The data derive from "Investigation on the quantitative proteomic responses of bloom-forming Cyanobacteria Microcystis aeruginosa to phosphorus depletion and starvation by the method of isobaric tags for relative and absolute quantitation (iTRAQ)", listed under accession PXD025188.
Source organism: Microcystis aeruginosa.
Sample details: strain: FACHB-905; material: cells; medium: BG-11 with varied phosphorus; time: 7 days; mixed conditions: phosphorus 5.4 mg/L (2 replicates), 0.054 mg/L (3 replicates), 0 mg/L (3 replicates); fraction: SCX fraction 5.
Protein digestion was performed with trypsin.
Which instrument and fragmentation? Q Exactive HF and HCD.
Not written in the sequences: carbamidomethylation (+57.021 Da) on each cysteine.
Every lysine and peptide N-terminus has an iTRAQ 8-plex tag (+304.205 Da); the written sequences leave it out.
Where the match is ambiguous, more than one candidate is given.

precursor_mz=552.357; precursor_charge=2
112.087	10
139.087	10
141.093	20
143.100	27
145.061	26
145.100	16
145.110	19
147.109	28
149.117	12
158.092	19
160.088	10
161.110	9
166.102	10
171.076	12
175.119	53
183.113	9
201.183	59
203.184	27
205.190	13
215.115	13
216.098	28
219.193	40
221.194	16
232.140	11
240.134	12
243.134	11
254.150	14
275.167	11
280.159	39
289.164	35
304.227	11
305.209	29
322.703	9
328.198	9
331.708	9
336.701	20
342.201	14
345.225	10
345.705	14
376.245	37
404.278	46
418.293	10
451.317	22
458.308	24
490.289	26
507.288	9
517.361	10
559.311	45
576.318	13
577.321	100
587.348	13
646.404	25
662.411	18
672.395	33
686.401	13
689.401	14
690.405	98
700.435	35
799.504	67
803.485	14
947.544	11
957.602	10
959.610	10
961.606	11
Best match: VIQ(deam)ILGR
P(correct): 0.99
Formula: C43[13C]7H90N13[15N]O13; Calculated mass: 1102.7017 Da; Explained intensity: 22%; From protein: ATP-dependent Clp protease ATPase subunit (MAE_59550, B0JJ69); Residues whose order the peaks leave open: none
Matched peaks: R-NH3 immonium = 112.087, y1-NH3 = 158.092, y1 = 175.119, y2-NH3 = 215.115, y2 = 232.140, whole tag = 305.209, y3-NH3 = 328.198, y6-NH3(2+) = 342.201, y3 = 345.225, b1 = 404.278, y4 = 458.308, b2 = 517.361, y5 = 587.348, b3 = 646.404, y6 = 700.435